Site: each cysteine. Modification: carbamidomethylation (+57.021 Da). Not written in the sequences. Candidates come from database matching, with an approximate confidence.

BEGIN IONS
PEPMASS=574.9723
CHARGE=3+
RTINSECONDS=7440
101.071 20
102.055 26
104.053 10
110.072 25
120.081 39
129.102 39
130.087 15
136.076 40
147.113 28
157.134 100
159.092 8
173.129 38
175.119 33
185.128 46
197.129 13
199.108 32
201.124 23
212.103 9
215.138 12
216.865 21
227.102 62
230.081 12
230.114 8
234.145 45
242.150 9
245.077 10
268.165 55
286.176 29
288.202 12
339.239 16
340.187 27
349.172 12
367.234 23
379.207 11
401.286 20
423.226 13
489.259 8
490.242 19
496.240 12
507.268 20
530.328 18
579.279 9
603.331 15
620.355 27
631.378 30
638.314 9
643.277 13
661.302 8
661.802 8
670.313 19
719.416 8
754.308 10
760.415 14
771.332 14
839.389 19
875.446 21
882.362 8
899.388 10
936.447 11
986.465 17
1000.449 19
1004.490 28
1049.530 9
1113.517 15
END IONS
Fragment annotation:
- 175.119: y(1)
- 631.378: y(5)
- 1004.490: y(8)
- 620.355: b(5)
- 102.055: immonium E
- 110.072: immonium H
- 875.446: y(7)
- 101.071: a(1)
- 401.286: y(3)
- 507.268: b(4)
- 490.242: b(4)-17
- 530.328: y(4)
- 986.465: y(8)-18
- 603.331: b(5)-17
- 760.415: y(6)
- 288.202: y(2)
- 379.207: b(3)
- 489.259: b(4)-18
- 719.416: b(6)
Potential peptides:
* QHLQLVEDETELLR (high, 98%)
Theoretical neutral mass: 1721.8948 Da
Bond coverage: 11 of 13
Protein: Microtubule cross-linking factor 3 (MTCL3, Q5TF21)
Protein positions: 647-660
Protein's organism: Homo sapiens
Observed mass: 1721.895 Da
Likely co-fragmented peptide: ALTVPELTQQM[Oxidation]FDSK, 3+, precursor 575.29. Ions: y(1) 147.113, b(2) 185.128, y(2) 234.145, b(3) 286.176, y(3) 349.172, y(4) 496.240, y(5) 643.277, y(6) 771.332, y(7) 899.388, y(9) 1113.517

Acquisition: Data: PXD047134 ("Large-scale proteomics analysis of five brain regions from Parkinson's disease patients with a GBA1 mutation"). The origin of the sample is Homo sapiens. The sample: material: brain tissue; clinical group: idiopathic Parkinson's disease. Enzyme used for proteolysis: trypsin. Instrument: Q Exactive HF (fragmentation by HCD).